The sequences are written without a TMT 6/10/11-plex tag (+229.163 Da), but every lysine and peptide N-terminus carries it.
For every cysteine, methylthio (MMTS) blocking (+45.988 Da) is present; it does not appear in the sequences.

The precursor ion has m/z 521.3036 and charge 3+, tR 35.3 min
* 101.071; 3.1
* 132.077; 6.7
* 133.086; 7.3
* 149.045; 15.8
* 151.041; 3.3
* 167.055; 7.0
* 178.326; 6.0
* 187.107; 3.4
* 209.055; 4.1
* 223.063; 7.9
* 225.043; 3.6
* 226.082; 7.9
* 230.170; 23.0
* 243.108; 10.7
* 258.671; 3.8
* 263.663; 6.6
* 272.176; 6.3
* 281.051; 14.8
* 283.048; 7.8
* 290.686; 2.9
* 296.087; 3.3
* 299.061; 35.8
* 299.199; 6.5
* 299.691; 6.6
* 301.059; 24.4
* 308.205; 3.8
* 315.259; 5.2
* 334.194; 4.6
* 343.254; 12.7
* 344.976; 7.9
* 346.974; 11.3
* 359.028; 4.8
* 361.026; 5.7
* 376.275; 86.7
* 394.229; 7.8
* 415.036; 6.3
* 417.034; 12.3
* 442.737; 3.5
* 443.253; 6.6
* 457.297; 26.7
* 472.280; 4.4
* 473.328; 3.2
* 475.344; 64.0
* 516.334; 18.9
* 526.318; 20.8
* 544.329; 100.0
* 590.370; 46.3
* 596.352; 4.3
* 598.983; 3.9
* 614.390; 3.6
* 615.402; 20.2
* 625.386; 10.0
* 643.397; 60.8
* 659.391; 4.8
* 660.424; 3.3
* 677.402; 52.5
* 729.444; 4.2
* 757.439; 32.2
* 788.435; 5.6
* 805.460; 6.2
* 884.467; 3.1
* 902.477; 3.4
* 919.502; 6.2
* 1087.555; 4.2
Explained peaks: 376.28 (y1); 475.34 (y2); 590.37 (y3); 677.40 (y4); 805.46 (y5); 919.50 (y6); 343.25 (b1); 457.30 (b2); 544.33 (b3); 643.40 (b4); 757.44 (b5); 1087.56 (b8); 659.39 (y4-H2O); 788.44 (y5-NH3); 394.23 (y5-H2O++); 902.48 (y6-NH3); 526.32 (b3-H2O); 625.39 (b4-H2O); 315.26 (a1); 516.33 (a3); 615.40 (a4); 729.44 (a5); 187.11 (SV internal); 243.11 (NQ internal); 101.07 (imm. Q); 230.17 (intact tag)
Sequence: INSVNQSDVK
Estimated confidence: firm
Monoisotopic mass: 1560.8877 Da
Error: +0.8 ppm
Share of listed intensity explained: 70%
Organism: Mus musculus
Neutral mass: 1560.889 Da

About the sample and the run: Species of origin: Mus musculus. Sample details: strain: C57BL/6J; material: quadriceps muscle; extract: TiO2 phosphopeptide enrichment (acetyl-lysine flow-through); sex: male; mixed groups: young, aged, aged + Corylin, pooled reference. Proteolytic enzyme: trypsin. Instrument for these spectra: Orbitrap Fusion Lumos.